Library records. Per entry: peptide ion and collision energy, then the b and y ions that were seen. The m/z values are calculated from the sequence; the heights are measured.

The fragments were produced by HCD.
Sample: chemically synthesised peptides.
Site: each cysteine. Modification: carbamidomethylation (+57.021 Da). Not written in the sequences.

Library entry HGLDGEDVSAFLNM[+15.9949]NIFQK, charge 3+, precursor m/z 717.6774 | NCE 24
147.113 286 y1+
275.171 112 y2+
412.183 92 b8++
422.240 609 y3+
512.268 146 y8++
535.324 87 y4+
564.751 158 b11++
585.802 266 y9++
621.321 121 y10++
649.367 169 y5+
724.290 491 b7+
751.833 201 b14++
796.402 185 y6+
823.358 311 b8+
865.396 391 b16++
910.445 999 y7+
922.430 81 y16++
981.427 787 b10+
1007.483 92 y18++
1023.529 443 y8+
1128.496 587 b11+
1170.598 158 y9+
1241.580 124 b12+
1328.667 100 y11+

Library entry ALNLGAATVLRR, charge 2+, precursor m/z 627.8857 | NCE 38
175.119 765 y1+
185.128 693 b2+
299.171 999 b3+
331.220 40 y2+
358.232 55 y6++
393.751 67 y7++
412.255 54 b4+
422.262 134 y8++
444.304 44 y3+
469.277 60 b5+
478.804 213 y9++
535.825 532 y10++
540.314 27 b6+
543.373 49 y4+
592.367 212 y11++
611.351 27 b7+
644.420 100 y5+
715.457 135 y6+
786.494 108 y7+
811.467 11 b9+
843.516 444 y8+
924.551 7 b10+
956.600 106 y9+
1070.643 89 y10+
1080.652 119 b11+

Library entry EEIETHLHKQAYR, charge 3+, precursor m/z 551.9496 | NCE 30
175.119 93 y1+
259.092 304 b2+
333.190 164 y5++
338.182 39 y2+
372.177 16 b3+
401.720 158 y6++
409.219 164 y3+
458.262 162 y7++
526.791 423 y8++
537.278 356 y4+
577.315 855 y9++
641.836 999 y10++
665.373 270 y5+
698.378 989 y11++
762.900 114 y12++
802.432 345 y6+
915.516 149 y7+
1052.575 15 y8+